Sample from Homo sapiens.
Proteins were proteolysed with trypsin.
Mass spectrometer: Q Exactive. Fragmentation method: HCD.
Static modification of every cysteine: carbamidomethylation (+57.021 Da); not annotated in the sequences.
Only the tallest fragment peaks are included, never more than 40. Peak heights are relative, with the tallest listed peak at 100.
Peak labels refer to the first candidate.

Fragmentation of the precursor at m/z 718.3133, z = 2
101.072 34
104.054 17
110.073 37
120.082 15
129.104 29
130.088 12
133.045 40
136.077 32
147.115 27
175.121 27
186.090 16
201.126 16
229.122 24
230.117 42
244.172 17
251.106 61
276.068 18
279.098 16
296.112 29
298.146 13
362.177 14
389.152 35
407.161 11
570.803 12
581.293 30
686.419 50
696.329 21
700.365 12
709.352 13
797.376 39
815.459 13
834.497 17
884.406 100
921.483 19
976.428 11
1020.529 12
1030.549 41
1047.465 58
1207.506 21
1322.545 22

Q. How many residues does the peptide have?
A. 11 residues long.

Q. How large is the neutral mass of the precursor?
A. It is 1434.612 Da, since (m/z − 1.00728) × 2 gives that value.

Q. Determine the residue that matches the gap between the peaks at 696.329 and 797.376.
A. The gap is 101.047, which matches threonine (T), residue mass 101.048.

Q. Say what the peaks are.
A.
- 120.082: imm F
- 133.045: imm C(cam)
- 136.077: imm Y
- 175.121: y1
- 201.126: a2
- 229.122: b2
- 389.152: b3
- 581.293: y4
- 696.329: y5
- 797.376: y6
- 884.406: y7
- 1047.465: y8
- 1207.506: y9
- 1322.545: y10

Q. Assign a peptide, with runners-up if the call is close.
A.
1. IDCYSTDFCVR (99%)

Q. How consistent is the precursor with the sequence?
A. A theoretical m/z of 718.3027 puts the error at +14.8 ppm.

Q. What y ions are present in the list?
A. y1, y4, y5, y6, y7, y8, y9 and y10.

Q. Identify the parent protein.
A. Membrane-bound acylglycerophosphatidylinositol O-acyltransferase MBOAT7 (MBOAT7, Q96N66), residues 302 to 312.

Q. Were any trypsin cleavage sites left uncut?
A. Zero.